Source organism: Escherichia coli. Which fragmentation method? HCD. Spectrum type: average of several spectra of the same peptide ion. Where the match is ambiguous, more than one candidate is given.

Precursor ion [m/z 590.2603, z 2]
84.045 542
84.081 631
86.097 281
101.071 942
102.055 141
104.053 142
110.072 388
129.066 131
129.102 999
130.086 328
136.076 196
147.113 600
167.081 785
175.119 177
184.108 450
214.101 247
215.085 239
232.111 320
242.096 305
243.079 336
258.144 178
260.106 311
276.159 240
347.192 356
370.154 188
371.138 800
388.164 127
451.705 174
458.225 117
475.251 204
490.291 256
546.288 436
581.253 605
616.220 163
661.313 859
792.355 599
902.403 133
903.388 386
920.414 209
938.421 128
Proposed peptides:
#1 QMQMN(deam)AQAEK - 99%
Mods: deamidation on N5
Elemental formula: C46H78N14O18S2
Calculated monoisotopic mass: 1178.5060 Da
Backbone bonds with an ion: 8 of 9
Order not fixed by the main ion series: Q1-M2
Assignments: 147.11 -> y(1); 276.16 -> y(2); 347.19 -> y(3); 475.25 -> y(4); 546.29 -> y(5); 661.31 -> y(6); 792.36 -> y(7); 920.41 -> y(8); 260.11 -> b(2); 388.16 -> b(3); 129.10 -> y(1)-18; 130.09 -> y(1)-17; 258.14 -> y(2)-18; 458.23 -> y(4)-17; 902.40 -> y(8)-18; 903.39 -> y(8)-17; 451.71 -> y(8)-18^2; 242.10 -> b(2)-18; 243.08 -> b(2)-17; 370.15 -> b(3)-18; 371.14 -> b(3)-17; 616.22 -> b(5)-18; 101.07 -> a(1); 232.11 -> a(2); 581.25 -> parent-18^2; 84.05 -> imm(E-18); 84.08 -> imm(K-17); 102.06 -> imm(E); 104.05 -> imm(M)